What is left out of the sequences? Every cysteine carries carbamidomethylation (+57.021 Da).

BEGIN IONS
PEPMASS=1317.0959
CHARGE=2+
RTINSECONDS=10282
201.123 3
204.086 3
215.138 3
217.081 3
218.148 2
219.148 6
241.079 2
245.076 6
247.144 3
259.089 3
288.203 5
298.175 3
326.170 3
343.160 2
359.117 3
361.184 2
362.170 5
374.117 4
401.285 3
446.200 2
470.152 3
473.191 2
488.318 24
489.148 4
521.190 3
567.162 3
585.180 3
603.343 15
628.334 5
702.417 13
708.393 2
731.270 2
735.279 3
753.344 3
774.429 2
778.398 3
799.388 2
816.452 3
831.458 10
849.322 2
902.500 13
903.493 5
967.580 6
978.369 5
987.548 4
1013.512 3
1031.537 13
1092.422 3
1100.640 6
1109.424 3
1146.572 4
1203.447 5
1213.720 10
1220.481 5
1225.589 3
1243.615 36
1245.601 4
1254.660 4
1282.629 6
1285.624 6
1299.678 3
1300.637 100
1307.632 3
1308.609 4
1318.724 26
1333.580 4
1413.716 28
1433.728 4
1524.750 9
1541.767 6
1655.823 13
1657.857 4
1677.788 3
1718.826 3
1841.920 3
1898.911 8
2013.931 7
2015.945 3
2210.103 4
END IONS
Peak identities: 288.203 = y2; 401.285 = y3; 488.318 = y4; 603.343 = y5; 702.417 = y6; 831.458 = y7; 902.500 = y8; 1031.537 = y9; 1146.572 = y10; 1243.615 = y11; 1300.637 = y12; 1413.716 = y13; 1541.767 = y14; 1655.823 = y15; 1841.920 = y17; 1898.911 = y18; 2013.931 = y19; 247.144 = b2; 362.170 = b3; 735.279 = b6; 849.322 = b8; 978.369 = b9; 1092.422 = b10; 1220.481 = b11; 1333.580 = b12; 1013.512 = y9-H2O; 1225.589 = y11-H2O; 1282.629 = y12-H2O; 1524.750 = y14-NH3; 1203.447 = b11-NH3; 219.148 = a2; 201.123 = int SL; 217.081 = int DE-CO; 245.076 = int DE; 359.117 = int EDGG; 374.117 = int DEE; 473.191 = int VDEE; 489.148 = int DEED
Peptide candidates:
#1 FVDEEDGGENQLGPDEAEVDSLIR 0.99
Theoretical neutral mass: 2632.1776 Da
Error: -0.2 ppm
From protein: Actin-related protein 2/3 complex subunit 5 (arpc5a, Q803M7)
Position in protein: 23-46
Organism: Danio rerio
Order taken from the database: F1-V2, I23-R24

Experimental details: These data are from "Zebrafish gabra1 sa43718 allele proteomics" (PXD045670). organism=Danio rerio. Experimental condition: material: whole brain homogenate. Peptides were produced with trypsin as the protease. Mass spectrometer: Q Exactive.